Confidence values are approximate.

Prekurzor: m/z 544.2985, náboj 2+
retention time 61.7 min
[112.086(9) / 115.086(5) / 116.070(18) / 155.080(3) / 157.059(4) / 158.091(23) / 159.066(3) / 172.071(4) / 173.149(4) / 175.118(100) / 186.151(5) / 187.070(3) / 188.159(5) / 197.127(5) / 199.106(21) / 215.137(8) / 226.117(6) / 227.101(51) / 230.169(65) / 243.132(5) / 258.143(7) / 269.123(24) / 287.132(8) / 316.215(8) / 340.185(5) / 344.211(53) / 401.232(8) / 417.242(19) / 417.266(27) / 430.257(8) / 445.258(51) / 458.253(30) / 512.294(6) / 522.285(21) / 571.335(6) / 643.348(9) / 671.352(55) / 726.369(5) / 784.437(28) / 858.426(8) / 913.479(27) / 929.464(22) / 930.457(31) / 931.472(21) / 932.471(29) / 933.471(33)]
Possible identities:
1. (tmt)-NTPEIER | 85%
2. (tmt)-NTPELER | 5%
Leucine and isoleucine cannot be told apart here.
PTMs: a TMT 6/10/11-plex tag on the N-terminus; Monoisotopic mass: 1086.5872 Da; Mass error: -4.4 ppm; Share of listed intensity explained: 63%; Bond coverage: 5 of 6; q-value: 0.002; Measured neutral mass: 1086.582 Da; Order taken from the database: P3-E4
Annotation for the first candidate: immonium R-NH3 112.09; y1-NH3 158.09; y1 175.12; internal TP 199.11; internal EI-CO 215.14; internal PE 227.10; intact tag 230.17; internal EI 243.13; y2-NH3 287.13; a1 316.22; internal PEI 340.19; b1 344.21; y3 417.24; a2 417.27; b2 445.26; b4 671.35; y6-H2O 726.37; b5 784.44; b6 913.48

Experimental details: Species listed for the study: Mus musculus and Rattus norvegicus. Protein digestion was performed with trypsin. Instrument = Q Exactive HF.